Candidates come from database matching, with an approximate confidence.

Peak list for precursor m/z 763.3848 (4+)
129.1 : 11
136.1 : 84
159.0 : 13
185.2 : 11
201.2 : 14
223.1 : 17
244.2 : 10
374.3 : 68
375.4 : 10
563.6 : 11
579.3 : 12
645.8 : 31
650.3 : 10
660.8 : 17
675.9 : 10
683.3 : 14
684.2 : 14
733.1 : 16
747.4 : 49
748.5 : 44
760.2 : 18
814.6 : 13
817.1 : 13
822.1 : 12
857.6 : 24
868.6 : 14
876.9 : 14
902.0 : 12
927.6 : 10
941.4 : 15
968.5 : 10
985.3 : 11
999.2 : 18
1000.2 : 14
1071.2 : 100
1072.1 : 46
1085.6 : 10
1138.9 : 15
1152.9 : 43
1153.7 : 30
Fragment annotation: 136.1 (imm. Y), 159.0 (imm. W), 374.3 (y7++), 579.3 (y5), 650.3 (y6), 747.4 (y7), 857.6 (b15++), 941.4 (b17++ or a8), 999.2 (b18++), 1071.2 (b20++), 1085.6 (a10), 1152.9 (b21++)
Call: WAEALREISGRLAEMPADSGYPAYLGAR
Reliability: 90%
Elemental formula: C135H208N38O41S; Monoisotopic mass: 3049.5080 Da; Error: +0.7 ppm; Bonds covered: 6 of 27; Order not shown by the fragments: W1-M15, P16-D18, S19-G20, Y24-R28

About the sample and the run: The sample under study is from Mus musculus. Sample details: strain: Swiss; material: brain synaptic membrane fraction; time: postnatal day 15; extract: immunoprecipitation, on-bead tryptic digest. Peptides were generated by digestion with trypsin. Data were collected with HCD fragmentation on Orbitrap Fusion Lumos. Low-resolution MS/MS; allow 0.5 m/z on fragment masses.